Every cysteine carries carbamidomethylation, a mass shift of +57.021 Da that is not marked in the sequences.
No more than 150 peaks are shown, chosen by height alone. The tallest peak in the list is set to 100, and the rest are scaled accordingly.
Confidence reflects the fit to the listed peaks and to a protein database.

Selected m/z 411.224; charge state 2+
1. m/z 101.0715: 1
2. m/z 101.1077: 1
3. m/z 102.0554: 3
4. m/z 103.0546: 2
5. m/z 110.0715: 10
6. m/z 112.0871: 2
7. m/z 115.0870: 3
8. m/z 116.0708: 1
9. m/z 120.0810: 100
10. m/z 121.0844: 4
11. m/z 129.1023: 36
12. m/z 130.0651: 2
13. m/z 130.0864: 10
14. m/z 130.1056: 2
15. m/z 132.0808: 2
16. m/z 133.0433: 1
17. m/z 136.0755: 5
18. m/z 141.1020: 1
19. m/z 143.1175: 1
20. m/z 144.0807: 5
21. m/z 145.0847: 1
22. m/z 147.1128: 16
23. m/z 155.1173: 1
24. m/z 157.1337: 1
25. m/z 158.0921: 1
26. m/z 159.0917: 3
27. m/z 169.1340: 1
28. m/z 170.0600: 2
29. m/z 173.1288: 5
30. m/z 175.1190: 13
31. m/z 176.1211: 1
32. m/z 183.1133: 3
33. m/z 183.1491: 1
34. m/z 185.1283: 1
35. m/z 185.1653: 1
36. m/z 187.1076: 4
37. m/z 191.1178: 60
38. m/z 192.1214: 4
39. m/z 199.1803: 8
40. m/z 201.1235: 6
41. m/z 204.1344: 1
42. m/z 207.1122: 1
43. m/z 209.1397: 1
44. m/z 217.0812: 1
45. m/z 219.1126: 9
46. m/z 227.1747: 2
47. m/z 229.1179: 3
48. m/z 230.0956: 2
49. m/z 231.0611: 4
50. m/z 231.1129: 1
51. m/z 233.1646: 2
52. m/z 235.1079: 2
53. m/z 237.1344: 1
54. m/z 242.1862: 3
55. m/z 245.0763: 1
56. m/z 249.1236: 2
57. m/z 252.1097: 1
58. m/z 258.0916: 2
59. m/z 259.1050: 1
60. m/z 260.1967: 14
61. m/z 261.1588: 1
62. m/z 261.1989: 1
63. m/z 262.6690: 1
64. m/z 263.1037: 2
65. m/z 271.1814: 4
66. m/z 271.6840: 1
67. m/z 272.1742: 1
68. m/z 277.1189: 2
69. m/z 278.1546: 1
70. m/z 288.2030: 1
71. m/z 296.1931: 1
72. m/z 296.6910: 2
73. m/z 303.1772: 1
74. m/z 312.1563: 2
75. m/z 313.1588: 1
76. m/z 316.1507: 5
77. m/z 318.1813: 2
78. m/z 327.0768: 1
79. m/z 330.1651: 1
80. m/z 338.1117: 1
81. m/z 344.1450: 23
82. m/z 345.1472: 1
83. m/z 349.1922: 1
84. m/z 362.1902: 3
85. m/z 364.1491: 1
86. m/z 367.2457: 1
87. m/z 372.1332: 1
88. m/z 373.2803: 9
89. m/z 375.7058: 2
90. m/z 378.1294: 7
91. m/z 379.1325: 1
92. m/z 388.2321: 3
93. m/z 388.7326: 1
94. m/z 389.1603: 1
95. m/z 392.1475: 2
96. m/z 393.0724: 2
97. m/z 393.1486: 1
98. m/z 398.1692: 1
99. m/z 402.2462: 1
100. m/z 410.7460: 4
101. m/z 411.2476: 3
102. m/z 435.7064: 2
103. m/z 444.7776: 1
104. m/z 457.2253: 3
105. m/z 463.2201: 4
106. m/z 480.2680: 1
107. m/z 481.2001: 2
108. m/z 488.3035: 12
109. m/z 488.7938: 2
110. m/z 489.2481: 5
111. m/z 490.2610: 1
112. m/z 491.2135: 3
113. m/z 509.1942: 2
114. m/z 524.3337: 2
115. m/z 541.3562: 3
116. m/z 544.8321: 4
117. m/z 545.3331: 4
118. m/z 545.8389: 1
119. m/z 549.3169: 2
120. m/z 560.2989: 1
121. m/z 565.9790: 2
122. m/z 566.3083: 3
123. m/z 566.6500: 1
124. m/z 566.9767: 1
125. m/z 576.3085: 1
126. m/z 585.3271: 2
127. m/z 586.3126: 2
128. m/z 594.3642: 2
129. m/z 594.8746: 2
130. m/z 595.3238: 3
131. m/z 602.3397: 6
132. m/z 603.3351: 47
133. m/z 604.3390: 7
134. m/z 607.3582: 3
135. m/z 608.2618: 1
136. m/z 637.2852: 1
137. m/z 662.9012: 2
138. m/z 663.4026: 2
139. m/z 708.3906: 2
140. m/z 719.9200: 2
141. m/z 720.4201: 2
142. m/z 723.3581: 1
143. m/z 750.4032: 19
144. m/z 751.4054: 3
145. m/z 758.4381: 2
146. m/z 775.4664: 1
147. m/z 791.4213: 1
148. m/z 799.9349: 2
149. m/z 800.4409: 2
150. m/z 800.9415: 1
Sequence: AFN(deam)DLLK
Probability correct: 99%
Formula: C38H60N8O12 | Calculated mass: 820.4331 Da | Matched intensity: 64% | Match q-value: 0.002 | Protein match: Solute carrier family 22 member 6 (Slc22a6, Q8VC69) | Species: Mus musculus | Neutral mass: 820.433 Da
Marked peaks:
imm K 101.1077
imm F 120.0810
imm F M+1 121.0844
y1-H2O 129.1023
y1-NH3 130.0864
y1-H2O M+1 130.1056
y1 147.1128
a2 191.1178
a2 M+1 192.1214
internal LL-CO 199.1803
internal DL-CO 201.1235
b2 219.1126
internal LL 227.1747
internal DL 229.1179
internal N(deam)D 231.0611
internal FN(deam)-CO 235.1079
y2-H2O 242.1862
y2 260.1967
y2 M+1 261.1989
internal FN(deam) 263.1037
internal N(deam)DL 344.1450
internal N(deam)DL M+1 345.1472
y3 373.2803
y6^2+ 375.7058
internal FN(deam)D 378.1294
internal FN(deam)D M+1 379.1325
y4 488.3035
internal FN(deam)DL 491.2135
y5-H2O 585.3271
y5-NH3 586.3126
y5 603.3351
y5 M+1 604.3390
y6 750.4032
y6 M+1 751.4054

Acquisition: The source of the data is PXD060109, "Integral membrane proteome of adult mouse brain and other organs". Species of origin: Mus musculus. Label-free quantitative proteomics of integral membrane fractions from brain and other organs of adult wild-type mice, used to compare the abundance of calcium transport systems (PMCA, NCX, SERCA) across tissues. There is one run per tissue. Sample conditions: genotype: wild type; material: kidney; extract: integral membrane fraction (carbonate-extracted); time: adult. Proteolysis: trypsin.